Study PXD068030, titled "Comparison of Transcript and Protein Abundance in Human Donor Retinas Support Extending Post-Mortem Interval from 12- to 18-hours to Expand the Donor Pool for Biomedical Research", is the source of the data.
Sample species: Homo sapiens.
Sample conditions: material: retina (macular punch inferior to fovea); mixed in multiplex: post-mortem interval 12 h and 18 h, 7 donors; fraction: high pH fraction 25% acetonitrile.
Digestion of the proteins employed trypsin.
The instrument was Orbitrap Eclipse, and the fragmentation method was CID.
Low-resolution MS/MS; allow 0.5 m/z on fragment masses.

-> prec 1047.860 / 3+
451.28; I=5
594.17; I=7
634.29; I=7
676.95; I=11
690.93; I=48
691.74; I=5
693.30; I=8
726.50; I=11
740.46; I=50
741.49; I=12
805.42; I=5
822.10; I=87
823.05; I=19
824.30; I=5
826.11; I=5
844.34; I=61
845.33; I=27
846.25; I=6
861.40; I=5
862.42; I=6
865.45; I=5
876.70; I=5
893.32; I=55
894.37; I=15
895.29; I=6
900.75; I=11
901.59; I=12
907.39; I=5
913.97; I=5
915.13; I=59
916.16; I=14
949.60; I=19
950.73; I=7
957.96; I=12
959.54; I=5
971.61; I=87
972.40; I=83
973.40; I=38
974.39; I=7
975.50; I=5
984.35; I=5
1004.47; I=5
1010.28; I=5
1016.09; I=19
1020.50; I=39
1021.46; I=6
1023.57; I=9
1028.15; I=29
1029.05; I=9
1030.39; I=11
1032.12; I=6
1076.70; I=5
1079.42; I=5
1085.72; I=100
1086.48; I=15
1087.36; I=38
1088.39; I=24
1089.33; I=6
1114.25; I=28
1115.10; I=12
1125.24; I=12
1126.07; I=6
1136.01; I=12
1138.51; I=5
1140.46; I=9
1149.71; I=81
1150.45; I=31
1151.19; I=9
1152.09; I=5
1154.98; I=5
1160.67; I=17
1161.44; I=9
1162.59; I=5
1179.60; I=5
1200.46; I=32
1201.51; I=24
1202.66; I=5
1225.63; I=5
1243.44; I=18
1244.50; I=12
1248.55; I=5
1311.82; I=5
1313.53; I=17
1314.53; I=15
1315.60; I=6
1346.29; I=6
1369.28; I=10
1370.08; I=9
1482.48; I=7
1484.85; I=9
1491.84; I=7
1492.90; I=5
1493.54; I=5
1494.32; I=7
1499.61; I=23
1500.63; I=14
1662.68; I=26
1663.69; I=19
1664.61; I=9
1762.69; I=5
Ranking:
1. [TMTpro]-C[Carbamidomethyl]EVEAPGPVHVYWLLDGAPVQDTER [0.99]
Modifications: a TMTpro tag on the N-terminus and carbamidomethylation on C1 | Elemental formula: C134[13C]7H214N34[15N]2O43S | Share of listed intensity explained: 67% | Bonds covered: 15 of 24 | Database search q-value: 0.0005 | Species: Homo sapiens | Measured neutral mass: 3140.558 Da | Order not shown by the fragments: C1-E2, P6-V9, P19-D22, T23-R25
Peak assignments: 594.17 [b2], 690.93 [b10++], 693.30 [b3], 740.46 [b11++], 822.10 [b12++], 844.34 [y7], 845.33 [y7 M+1], 893.32 [b5], 894.37 [b5 M+1], 915.13 [b13++], 971.61 [b14++], 972.40 [y9], 973.40 [y9 M+1], 1028.15 [b15++], 1085.72 [b16++], 1087.36 [y10], 1088.39 [y10 M+1], 1114.25 [b17++], 1125.24 [y20++], 1140.46 [b18-H2O++], 1149.71 [b18++], 1160.67 [y21++], 1200.46 [y11], 1201.51 [y11 M+1], 1243.44 [b9], 1244.50 [b9 M+1], 1313.53 [y12], 1314.53 [y12 M+1], 1369.28 [b22++], 1499.61 [y13], 1500.63 [y13 M+1], 1662.68 [y14], 1663.69 [y14 M+1]